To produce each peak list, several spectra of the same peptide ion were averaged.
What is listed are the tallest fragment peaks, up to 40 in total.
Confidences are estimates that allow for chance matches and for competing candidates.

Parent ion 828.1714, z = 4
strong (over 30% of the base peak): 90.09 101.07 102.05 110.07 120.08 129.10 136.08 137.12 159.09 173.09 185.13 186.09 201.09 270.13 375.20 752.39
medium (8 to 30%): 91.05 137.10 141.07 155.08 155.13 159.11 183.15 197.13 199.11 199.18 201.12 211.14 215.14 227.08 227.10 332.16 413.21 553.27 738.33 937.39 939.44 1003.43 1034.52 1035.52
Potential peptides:
1. AEEIVASNPEKYLLLQQFSNPAN[Deamidated]PEIHEK	less likely
2. AEEIVASN[Deamidated]PEKYLLLQQFSNPANPEIHEK	less likely
3. AEEIVASNPEKYLLLQQFSN[Deamidated]PANPEIHEK	less likely
Fragment annotation for the leading candidate:
101.07,Q immonium
102.05,E immonium
110.07,H immonium
120.08,F immonium
129.10,y1-H2O
136.08,Y immonium
173.09,a2
201.09,b2
413.21,y3
752.39,y6
1035.52,y9

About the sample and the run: The sample comes from Escherichia coli. Fragmentation by HCD.